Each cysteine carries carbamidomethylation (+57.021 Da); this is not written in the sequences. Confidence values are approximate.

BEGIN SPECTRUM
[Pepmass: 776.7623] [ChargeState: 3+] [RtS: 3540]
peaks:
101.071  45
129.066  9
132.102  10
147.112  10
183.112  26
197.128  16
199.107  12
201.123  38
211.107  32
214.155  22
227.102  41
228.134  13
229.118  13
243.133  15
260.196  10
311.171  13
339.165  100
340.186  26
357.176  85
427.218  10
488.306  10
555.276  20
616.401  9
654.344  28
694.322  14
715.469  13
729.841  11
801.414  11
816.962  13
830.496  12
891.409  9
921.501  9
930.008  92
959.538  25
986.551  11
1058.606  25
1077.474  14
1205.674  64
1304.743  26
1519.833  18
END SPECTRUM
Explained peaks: 101.071 immonium Q; 147.112 y1; 199.107 internal PE-CO; 201.123 a2; 211.107 b2-H2O; 227.102 internal PE; 228.134 internal VQ; 229.118 b2; 243.133 internal EL; 260.196 y2; 339.165 b3-H2O; 340.186 internal IPE; 357.176 b3; 427.218 internal PELS; 488.306 y4; 555.276 internal PELSQ; 616.401 y5; 654.344 internal PELSQV; 715.469 y6; 816.962 y14 2+; 830.496 y7; 921.501 y16-NH3 2+; 930.008 y16 2+; 959.538 y8; 986.551 y17 2+; 1058.606 y9; 1205.674 y10; 1304.743 y11; 1519.833 y13
Leading candidate: EVQIPELSQVFVEDVKDILK
Posterior probability: 99%
Mods: none; Elemental formula: C106H174N24O34; Calculated mass: 2327.2624 Da; Precursor error: +1.1 ppm; Intensity explained: 84%; Bond coverage: 15 of 19; Taxon: Homo sapiens; Neutral mass: 2327.265 Da; Order not shown by the fragments: E1-V2, P5-E6, S8-Q9, D17-I18

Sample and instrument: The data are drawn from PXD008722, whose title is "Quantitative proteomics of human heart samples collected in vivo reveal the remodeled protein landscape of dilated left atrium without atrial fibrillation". Source species: Homo sapiens. The sample: material: right atrium biopsy; clinical group: mitral valve regurgitation; fraction: 3. Digestion protease: trypsin. MS2 spectra: HCD, acquired on Q Exactive.